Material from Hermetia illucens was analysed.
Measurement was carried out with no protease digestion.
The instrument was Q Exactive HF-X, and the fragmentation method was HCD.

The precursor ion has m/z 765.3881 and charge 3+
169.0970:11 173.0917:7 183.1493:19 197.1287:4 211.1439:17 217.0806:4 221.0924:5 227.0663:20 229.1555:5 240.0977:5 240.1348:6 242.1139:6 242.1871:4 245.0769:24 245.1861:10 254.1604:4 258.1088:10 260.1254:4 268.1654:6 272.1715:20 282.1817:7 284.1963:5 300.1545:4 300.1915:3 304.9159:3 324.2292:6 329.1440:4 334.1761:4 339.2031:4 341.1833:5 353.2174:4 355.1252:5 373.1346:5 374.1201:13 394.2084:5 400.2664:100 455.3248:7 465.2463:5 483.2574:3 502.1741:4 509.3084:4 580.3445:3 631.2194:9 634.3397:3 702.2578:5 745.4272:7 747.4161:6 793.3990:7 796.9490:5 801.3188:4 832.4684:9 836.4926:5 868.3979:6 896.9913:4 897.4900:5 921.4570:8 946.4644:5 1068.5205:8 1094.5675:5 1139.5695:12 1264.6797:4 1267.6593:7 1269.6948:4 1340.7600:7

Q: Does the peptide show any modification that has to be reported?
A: Yes. Reportable: acetylation on the N-terminus.

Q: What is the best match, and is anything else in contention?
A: [+42.0106]-SDEQEAVLLKAFQMFDPRK, 0.99

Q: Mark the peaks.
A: 217.0806 (a2), 227.0663 (b2-18), 240.0977 (EQ-18 internal), 242.1871 (LK internal), 245.0769 (b2), 254.1604 (PR internal), 258.1088 (EQ internal), 284.1963 (AVL internal), 300.1545 (EAV internal), 329.1440 (QEA internal), 355.1252 (DEQ-18 internal), 373.1346 (DEQ internal), 374.1201 (b3), 400.2664 (y3), 502.1741 (b4), 631.2194 (b5), 634.3397 (y10(2+)), 702.2578 (b6), 747.4161 (y12(2+)), 793.3990 (y6), 796.9490 (y13(2+)), 801.3188 (b7), 832.4684 (y14(2+)), 896.9913 (y15(2+)), 897.4900 (y15(2+) M+1), 921.4570 (y7), 1068.5205 (y8), 1139.5695 (y9), 1267.6593 (y10)

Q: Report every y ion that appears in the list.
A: y3, y6, y7, y8, y9, y10, y12, y13, y14 and y15.

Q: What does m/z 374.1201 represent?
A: Peak m/z 374.1201 -> b3: the first 3 residues (SDE), charge 1+.

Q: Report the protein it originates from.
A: EF-hand domain-containing protein (HERILL_LOCUS13769, A0A7R8Z2W9), residues 2 to 20.